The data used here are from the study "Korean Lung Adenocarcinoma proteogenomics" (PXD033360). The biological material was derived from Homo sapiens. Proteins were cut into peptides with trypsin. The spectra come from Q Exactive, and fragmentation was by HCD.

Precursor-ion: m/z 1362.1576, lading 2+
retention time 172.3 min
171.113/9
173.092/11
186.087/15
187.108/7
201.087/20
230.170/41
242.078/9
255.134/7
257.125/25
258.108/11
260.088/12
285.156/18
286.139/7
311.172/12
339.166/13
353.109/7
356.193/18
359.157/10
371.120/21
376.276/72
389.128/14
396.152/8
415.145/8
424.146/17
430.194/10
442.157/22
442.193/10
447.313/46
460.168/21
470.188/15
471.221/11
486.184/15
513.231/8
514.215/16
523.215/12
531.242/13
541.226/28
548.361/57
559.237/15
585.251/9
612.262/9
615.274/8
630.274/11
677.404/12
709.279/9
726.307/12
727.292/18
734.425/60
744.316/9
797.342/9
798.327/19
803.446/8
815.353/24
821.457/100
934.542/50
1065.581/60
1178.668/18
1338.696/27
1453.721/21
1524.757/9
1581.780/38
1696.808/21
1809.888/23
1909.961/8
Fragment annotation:
171.11  int VA
173.09  a(2)+
186.09  int AN
201.09  b(2)+
230.17  cleaved tag
242.08  int GSD-H2O
257.13  int ANA
258.11  b(3)+
260.09  int GSD
285.16  int VAN
286.14  int DVA
356.19  int VANA
359.16  int GSDV
376.28  y(1)+
389.13  int EGSD
442.16  b(5)-H2O+
447.31  y(2)+
460.17  b(5)+
531.24  a(6)+
541.23  b(6)-H2O+
548.36  y(3)+
559.24  b(6)+
612.26  b(7)-H2O+
630.27  b(7)+
677.40  y(4)+
726.31  b(8)-H2O+
727.29  b(8)-NH3+
734.43  y(5)+
744.32  b(8)+
797.34  b(9)-H2O+
798.33  b(9)-NH3+
803.45  y(6)-H2O+
815.35  b(9)+
821.46  y(6)+
934.54  y(7)+
1065.58  y(8)+
1178.67  y(9)+
1338.70  y(10)+
1453.72  y(11)+
1524.76  y(12)+
1581.78  y(13)+
1696.81  y(14)+
1809.89  y(15)+
Best hit: AEGSDVANAVLDGADC(+57.02)IMLSGETAK(+229.16) (near certain)
Modified residues: carbamidomethylation on C16 and a TMT 6/10/11-plex tag on K25; Calculated mass: 2722.2993 Da; Precursor mass error: +0.5 ppm; Explained intensity: 82%; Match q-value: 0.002; Order not shown by the fragments: A1-E2, S4-D5